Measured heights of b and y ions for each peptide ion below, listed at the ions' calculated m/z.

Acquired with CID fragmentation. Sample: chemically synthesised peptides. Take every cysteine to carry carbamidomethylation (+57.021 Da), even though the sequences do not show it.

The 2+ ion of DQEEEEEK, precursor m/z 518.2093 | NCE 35
147.113 / 9 y1
244.093 / 347 b2
276.155 / 120 y2
332.145 / 9 y5++
373.135 / 127 b3
405.198 / 77 y3
460.696 / 68 y7++
502.178 / 185 b4
534.241 / 118 y4
631.221 / 39 b5
663.283 / 351 y5
760.263 / 58 b6
792.326 / 999 y6
889.306 / 116 b7
920.384 / 1 y7

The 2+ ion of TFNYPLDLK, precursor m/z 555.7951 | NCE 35
249.123 / 197 b2
260.197 / 68 y2
293.184 / 1 y5++
363.166 / 63 b3
375.224 / 22 y3
431.737 / 34 y7++
488.308 / 14 y4
505.271 / 46 y8++
526.230 / 169 b4
585.361 / 355 y5
623.282 / 5 b5
736.366 / 11 b6
748.424 / 251 y6
851.393 / 90 b7
862.467 / 999 y7
964.477 / 18 b8
1009.535 / 7 y8

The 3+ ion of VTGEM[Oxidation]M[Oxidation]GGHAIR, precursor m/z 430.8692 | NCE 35
175.119 / 36 y1
180.124 / 1 y3++
201.123 / 450 b2
248.653 / 15 y4++
258.145 / 7 b3
277.164 / 6 y5++
288.203 / 27 y2
305.675 / 30 y6++
359.240 / 143 y3
379.192 / 51 y7++
387.187 / 55 b4
466.684 / 14 b9++
496.299 / 36 y4
502.202 / 15 b10++
517.231 / 146 y9++
534.223 / 8 b5
553.320 / 17 y5
596.266 / 999 y11++
610.342 / 19 y6
681.258 / 2 b6
738.280 / 1 b7
757.377 / 12 y7
795.301 / 1 b8
904.413 / 4 y8

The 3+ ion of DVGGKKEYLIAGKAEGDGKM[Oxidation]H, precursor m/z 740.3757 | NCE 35
215.103 / 11 b2
216.107 / 2 y3++
272.124 / 8 b3
293.171 / 7 b6++
302.131 / 4 y5++
303.112 / 90 y2
329.146 / 30 b4
330.642 / 16 y6++
395.163 / 6 y7++
430.682 / 58 y8++
431.207 / 58 y3
439.224 / 15 b8++
457.241 / 49 b5
488.229 / 330 y4
494.729 / 67 y9++
495.766 / 28 b9++
523.240 / 103 y10++
552.308 / 48 b10++
558.759 / 143 y11++
585.336 / 83 b6
587.827 / 77 b11++
603.255 / 84 y5
615.301 / 80 y12++
616.338 / 52 b12++
660.277 / 335 y6
671.843 / 202 y13++
680.385 / 918 b13++
714.378 / 115 b7
715.904 / 266 b14++
753.375 / 59 y14++
780.425 / 523 b15++
789.320 / 171 y7
808.936 / 243 b16++
817.896 / 99 y15++
860.357 / 513 y8
866.449 / 999 b17++
877.441 / 63 b8
881.943 / 323 y16++
894.960 / 67 b18++
945.991 / 49 y17++
959.007 / 893 b19++
974.501 / 69 y18++
988.452 / 86 y9
990.525 / 139 b9
1003.012 / 347 y19++
1032.525 / 476 b20++
1045.473 / 204 y10
1052.546 / 44 y20++
1103.609 / 231 b10
1116.510 / 138 y11
1174.647 / 151 b11
1229.594 / 21 y12
1231.668 / 74 b12
1342.678 / 8 y13
1359.763 / 37 b13
1430.800 / 4 b14
1505.742 / 3 y14
1559.843 / 3 b15
1616.864 / 1 b16
1634.784 / 2 y15
1731.891 / 5 b17
1788.913 / 2 b18
1917.008 / 1 b19

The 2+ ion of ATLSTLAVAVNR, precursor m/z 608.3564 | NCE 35
173.092 / 4 b2
175.119 / 11 y1
286.176 / 18 b3
289.162 / 248 y2
315.190 / 1 y6++
371.732 / 26 y7++
373.208 / 49 b4
388.230 / 655 y3
422.256 / 3 y8++
459.267 / 999 y4
465.772 / 3 y9++
474.256 / 51 b5
558.336 / 705 y5
572.838 / 15 y11++
587.340 / 268 b6
629.373 / 987 y6
658.377 / 206 b7
742.457 / 340 y7
757.445 / 364 b8
828.483 / 338 b9
843.505 / 180 y8
927.551 / 214 b10
930.537 / 210 y9
1041.594 / 44 b11
1043.621 / 67 y10
1144.668 / 1 y11

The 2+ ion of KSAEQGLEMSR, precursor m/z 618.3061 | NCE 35
175.119 / 6 y1
216.134 / 28 b2
262.151 / 51 y2
287.171 / 17 b3
301.151 / 9 b6++
318.163 / 1 y5++
393.191 / 251 y3
410.703 / 16 y7++
416.214 / 87 b4
422.214 / 4 b8++
475.224 / 14 y8++
487.734 / 14 b9++
510.743 / 16 y9++
522.234 / 219 y4
531.250 / 12 b10++
544.273 / 46 b5
554.259 / 31 y10++
601.294 / 77 b6
635.318 / 104 y5
692.340 / 609 y6
714.378 / 70 b7
820.398 / 504 y7
843.421 / 159 b8
949.441 / 242 y8
974.461 / 56 b9
1020.478 / 454 y9
1061.493 / 51 b10
1107.510 / 999 y10

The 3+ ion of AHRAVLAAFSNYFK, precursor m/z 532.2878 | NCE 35
183.106 / 4 b3++
209.103 / 10 b2
229.126 / 6 y3++
268.159 / 67 b5++
286.147 / 5 y4++
294.181 / 36 y2
324.701 / 192 b6++
329.663 / 13 y5++
360.219 / 559 b7++
365.204 / 14 b3
395.738 / 999 b8++
403.198 / 238 y6++
436.242 / 39 b4
438.716 / 79 y7++
457.245 / 47 y3
469.272 / 459 b9++
474.235 / 78 y8++
512.788 / 217 b10++
535.310 / 16 b5
569.809 / 32 b11++
571.287 / 97 y4
580.311 / 6 y10++
615.830 / 6 y11++
648.394 / 154 b6
651.341 / 111 b12++
658.320 / 427 y5
693.880 / 57 y12++
719.431 / 158 b7
724.875 / 139 b13++
790.468 / 147 b8
805.388 / 506 y6
876.425 / 254 y7
937.537 / 6 b9
947.462 / 130 y8
1024.569 / 1 b10
1060.546 / 27 y9
1138.612 / 1 b11
1159.615 / 1 y10
1230.652 / 1 y11

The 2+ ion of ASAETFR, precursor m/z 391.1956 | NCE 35
159.076 / 307 b2
175.119 / 42 y1
230.114 / 28 b3
312.161 / 187 y5++
322.187 / 105 y2
355.677 / 221 y6++
359.156 / 132 b4
423.235 / 361 y3
460.204 / 38 b5
552.278 / 421 y4
607.272 / 14 b6
623.315 / 999 y5
710.347 / 77 y6

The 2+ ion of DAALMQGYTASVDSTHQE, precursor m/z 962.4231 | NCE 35
276.119 / 1 y2
371.193 / 7 b4
413.178 / 6 y3
487.215 / 1 y9++
502.233 / 8 b5
514.226 / 4 y4
601.258 / 14 y5
619.270 / 3 y11++
630.292 / 9 b6
687.313 / 7 b7
711.810 / 4 y13++
716.285 / 43 y6
777.330 / 12 y14++
815.353 / 42 y7
824.867 / 8 b16++
833.872 / 14 y15++
850.376 / 18 b8
869.391 / 12 y16++
888.896 / 112 b17++
902.385 / 52 y8
904.910 / 999 y17++
951.424 / 7 b9
973.422 / 24 y9
1022.461 / 26 b10
1074.470 / 43 y10
1109.493 / 7 b11
1208.562 / 6 b12
1237.533 / 13 y11
1294.555 / 43 y12
1323.589 / 7 b13
1410.621 / 2 b14
1422.613 / 16 y13
1511.668 / 3 b15
1553.654 / 10 y14
1648.727 / 4 b16
1666.738 / 1 y15
1776.786 / 1 b17

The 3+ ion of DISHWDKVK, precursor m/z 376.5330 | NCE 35
123.594 / 1 y2++
147.113 / 4 y1
187.642 / 2 y3++
227.108 / 2 b4++
229.118 / 69 b2
245.155 / 1 y4++
246.181 / 5 y2
316.150 / 2 b3
320.148 / 1 b5++
338.195 / 43 y5++
374.276 / 1 y3
377.661 / 1 b6++
406.724 / 15 y6++
441.709 / 53 b7++
450.240 / 999 y7++
453.209 / 3 b4
489.303 / 9 y4
491.243 / 9 b8++
506.782 / 14 y8++
639.289 / 1 b5
675.382 / 17 y5
754.315 / 3 b6
812.441 / 1 y6
882.410 / 1 b7

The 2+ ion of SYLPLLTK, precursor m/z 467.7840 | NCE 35
147.113 / 3 y1
248.160 / 11 y2
251.103 / 533 b2
286.194 / 2 y5++
342.736 / 46 y6++
361.245 / 7 y3
364.187 / 361 b3
424.268 / 8 y7++
461.239 / 2 b4
474.329 / 6 y4
571.381 / 714 y5
574.324 / 6 b5
684.465 / 999 y6
687.408 / 13 b6
788.455 / 13 b7
847.529 / 5 y7

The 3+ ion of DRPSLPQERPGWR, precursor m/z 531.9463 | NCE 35
175.119 / 24 y1
181.103 / 1 y2++
185.098 / 5 b3++
209.614 / 3 y3++
258.140 / 13 y4++
272.135 / 68 b2
285.156 / 2 b5++
333.682 / 3 b6++
336.190 / 74 y5++
361.198 / 5 y2
369.188 / 2 b3
397.711 / 5 b7++
400.712 / 9 y6++
418.220 / 10 y3
456.220 / 19 b4
462.233 / 5 b8++
464.741 / 3 y7++
513.267 / 113 y8++
515.273 / 157 y4
540.283 / 37 b9++
569.304 / 140 b5
588.810 / 7 b10++
613.325 / 70 y10++
617.320 / 15 b11++
661.852 / 999 y11++
666.357 / 4 b6
671.374 / 13 y5
710.360 / 95 b12++
739.902 / 1 y12++
794.416 / 17 b7
800.416 / 2 y6
923.458 / 30 b8
928.475 / 1 y7
1025.528 / 2 y8
1079.559 / 1 b9
1138.612 / 1 y9
1233.633 / 1 b11